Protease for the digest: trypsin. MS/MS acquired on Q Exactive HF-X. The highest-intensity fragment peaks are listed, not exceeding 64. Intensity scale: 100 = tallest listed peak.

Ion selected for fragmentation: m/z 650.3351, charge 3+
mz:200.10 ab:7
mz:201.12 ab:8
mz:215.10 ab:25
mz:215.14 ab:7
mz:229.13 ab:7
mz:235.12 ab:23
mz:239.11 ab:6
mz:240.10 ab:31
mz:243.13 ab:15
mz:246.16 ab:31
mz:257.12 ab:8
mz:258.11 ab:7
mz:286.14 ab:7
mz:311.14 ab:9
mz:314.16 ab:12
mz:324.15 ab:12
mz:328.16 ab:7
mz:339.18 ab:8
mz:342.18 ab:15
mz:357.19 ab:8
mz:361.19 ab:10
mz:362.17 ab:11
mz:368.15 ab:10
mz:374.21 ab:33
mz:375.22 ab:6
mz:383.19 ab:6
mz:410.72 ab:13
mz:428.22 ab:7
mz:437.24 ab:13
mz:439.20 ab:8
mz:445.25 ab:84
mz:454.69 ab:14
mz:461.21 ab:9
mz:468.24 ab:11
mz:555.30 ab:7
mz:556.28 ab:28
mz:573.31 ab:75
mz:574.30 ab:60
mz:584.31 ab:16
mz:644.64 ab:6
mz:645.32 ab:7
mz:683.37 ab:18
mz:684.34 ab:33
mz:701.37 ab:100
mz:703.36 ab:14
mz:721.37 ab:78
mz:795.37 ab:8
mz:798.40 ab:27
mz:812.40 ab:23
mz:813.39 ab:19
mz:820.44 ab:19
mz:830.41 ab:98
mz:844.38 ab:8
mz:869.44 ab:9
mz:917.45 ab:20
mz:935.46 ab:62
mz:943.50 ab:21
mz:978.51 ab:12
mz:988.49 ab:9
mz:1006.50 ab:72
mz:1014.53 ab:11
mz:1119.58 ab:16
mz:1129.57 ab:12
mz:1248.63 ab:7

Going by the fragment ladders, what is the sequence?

The neutral mass calculated from the precursor m/z 650.3351 and charge 3+ is 1947.983 Da.

y series | from C-terminus | start H2O + H+ (19.018):
y2 246.16: +227.14 = tentatively A + R, or L/I + N, or Q + V, order unknown
y3 374.21: +128.05 = Q
y4 445.25: +71.04 = A
y5 573.31: +128.06 = Q
y6 701.37: +128.06 = Q
y7 830.41: +129.04 = E
y8 943.50: +113.09 = L/I
y9 1014.53: +71.03 = A
y10 1129.57: +115.04 = D
What is left from the last y ion to MH+: 819.42 = a stretch that the mass alone does not identify

b fragments, read from the N-terminus, starting with one proton (1.007):
b2 235.12: +234.11 = tentatively A + Y, or F + S, or H + P, order unknown
b4 461.21: +226.09 = tentatively E + P, order unknown
b5 574.30: +113.09 = L/I
b6 721.37: +147.07 = F
b7 820.44: +99.07 = V
b8 935.46: +115.02 = D
b9 1006.50: +71.04 = A
b10 1119.58: +113.08 = L/I
b11 1248.63: +129.05 = E

Putting the steps together: [234.11 Da][226.09 Da]LFVDALEQQAQ[227.14 Da]. This is not a full sequence. Mass does not tell L from I, so L stands for either.

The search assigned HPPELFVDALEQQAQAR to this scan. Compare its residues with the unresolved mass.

- HP: calculated 234.112, observed 234.11
- PE: calculated 226.095, observed 226.09
- AR: calculated 227.138, observed 227.14
Whole peptide: calculated 1947.980 Da, measured 1947.983.

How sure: almost certain
Peak labels:
ion	m/z
y2-NH3	229.13
b2	235.12
int(EQ-H2O)	240.10
y2	246.16
int(EQ)	258.11
int(VDA)	286.14
b3-H2O	314.16
int(QQA)	328.16
y3-NH3	357.19
b6++	361.19
int(FVD)	362.17
y3	374.21
b7++	410.72
y4-NH3	428.22
int(PPEL)	437.24
y4	445.25
b4	461.21
b8++	468.24
b5-H2O	556.28
y5	573.31
b5	574.30
int(PPELF)	584.31
y6-NH3	684.34
y6	701.37
b6-H2O	703.36
b6	721.37
y7-H2O	812.40
y7-NH3	813.39
b7	820.44
y7	830.41
b8-H2O	917.45
b8	935.46
y8	943.50
a9	978.51
b9-H2O	988.49
b9	1006.50
y9	1014.53
b10	1119.58
y10	1129.57
b11	1248.63